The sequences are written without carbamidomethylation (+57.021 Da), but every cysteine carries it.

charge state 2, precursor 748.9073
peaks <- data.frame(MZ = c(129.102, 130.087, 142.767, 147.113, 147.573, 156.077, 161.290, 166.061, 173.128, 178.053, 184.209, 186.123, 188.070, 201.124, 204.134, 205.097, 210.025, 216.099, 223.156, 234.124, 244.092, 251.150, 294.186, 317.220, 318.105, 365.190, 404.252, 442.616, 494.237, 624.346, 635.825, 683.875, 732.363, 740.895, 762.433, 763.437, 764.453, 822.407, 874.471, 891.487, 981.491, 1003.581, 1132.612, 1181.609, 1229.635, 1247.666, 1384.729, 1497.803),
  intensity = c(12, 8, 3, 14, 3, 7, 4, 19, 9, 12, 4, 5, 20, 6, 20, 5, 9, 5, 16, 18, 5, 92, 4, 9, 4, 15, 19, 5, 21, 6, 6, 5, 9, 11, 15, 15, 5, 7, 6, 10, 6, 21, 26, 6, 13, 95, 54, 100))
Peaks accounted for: y1 +K = 147.113 | y2 +G = 204.134 | y3 +L = 317.220 | y4 +S = 404.252 | y8 = 762.433 | y10 +LQ = 1003.581 | y11 +E = 1132.612 | b2 +LH = 251.150 | b3 +N = 365.190 | b4 +E = 494.237 | b7 +LQS = 822.407 | y1-H2O = 129.102 | y1-NH3 = 130.087 | y2-H2O = 186.123 | y12-NH3 = 1229.635 | a2 = 223.156
Candidates, best first:
#1 LHNELQSGTLSLGK 0.99
Modified residues: none; Error: +0.4 ppm; Intensity explained: 40%; Bond coverage: 9 of 13; From protein: RRP12-like protein (Rrp12, Q6P5B0); Observed mass: 1495.800 Da; Residues whose order the peaks leave open: L1-H2, L5-Q6, G8-L10

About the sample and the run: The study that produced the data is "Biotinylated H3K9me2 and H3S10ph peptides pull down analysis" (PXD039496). The sample was prepared from Mus musculus. Mouse spermatogonial stem cells were differentiated in vitro for 48 h by co-culture with testicular somatic cells, and lysates were used for pull-down with biotinylated histone H3 peptides. Unmodified H3, H3K9me2 and H3S10ph peptide baits (three replicates each) were compared to identify modification-specific binding proteins. Recorded for this sample: strain: EGFP-SSC cell line; material: spermatogonial stem cell lysate; treatment: H3S10ph peptide bait; time: 48 h differentiation co-culture; extract: biotin-streptavidin peptide pull-down, on-bead digest. The enzyme used for digestion was trypsin. MS used: Orbitrap Fusion Lumos. Fragment m/z values are singly charged equivalents where a charge could be assigned, and as recorded otherwise.